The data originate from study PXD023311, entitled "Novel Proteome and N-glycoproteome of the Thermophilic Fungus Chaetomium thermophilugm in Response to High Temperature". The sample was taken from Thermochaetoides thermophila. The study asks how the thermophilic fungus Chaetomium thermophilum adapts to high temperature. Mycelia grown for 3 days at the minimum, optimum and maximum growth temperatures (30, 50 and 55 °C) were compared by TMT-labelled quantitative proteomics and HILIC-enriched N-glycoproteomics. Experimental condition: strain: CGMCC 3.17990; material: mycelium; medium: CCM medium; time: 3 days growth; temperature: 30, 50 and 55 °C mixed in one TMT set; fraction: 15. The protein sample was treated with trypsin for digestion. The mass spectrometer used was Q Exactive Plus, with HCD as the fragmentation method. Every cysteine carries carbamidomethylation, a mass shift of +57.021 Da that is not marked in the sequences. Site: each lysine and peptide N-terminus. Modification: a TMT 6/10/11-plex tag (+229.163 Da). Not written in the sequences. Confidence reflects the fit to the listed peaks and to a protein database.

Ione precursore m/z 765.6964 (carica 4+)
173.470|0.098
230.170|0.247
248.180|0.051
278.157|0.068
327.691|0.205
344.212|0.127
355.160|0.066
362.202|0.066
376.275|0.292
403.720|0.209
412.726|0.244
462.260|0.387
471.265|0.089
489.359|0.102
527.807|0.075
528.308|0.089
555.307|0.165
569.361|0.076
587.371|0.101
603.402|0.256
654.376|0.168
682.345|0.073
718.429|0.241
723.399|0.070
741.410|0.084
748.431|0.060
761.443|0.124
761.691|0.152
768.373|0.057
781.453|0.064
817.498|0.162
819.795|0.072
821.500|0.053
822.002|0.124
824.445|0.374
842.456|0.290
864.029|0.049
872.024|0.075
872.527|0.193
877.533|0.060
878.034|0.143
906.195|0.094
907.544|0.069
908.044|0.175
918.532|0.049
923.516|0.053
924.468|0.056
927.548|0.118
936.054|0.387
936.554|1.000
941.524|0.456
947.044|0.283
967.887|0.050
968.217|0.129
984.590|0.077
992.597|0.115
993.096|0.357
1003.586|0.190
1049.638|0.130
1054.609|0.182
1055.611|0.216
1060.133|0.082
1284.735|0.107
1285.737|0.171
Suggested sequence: not identified
Observed mass: 3058.756 Da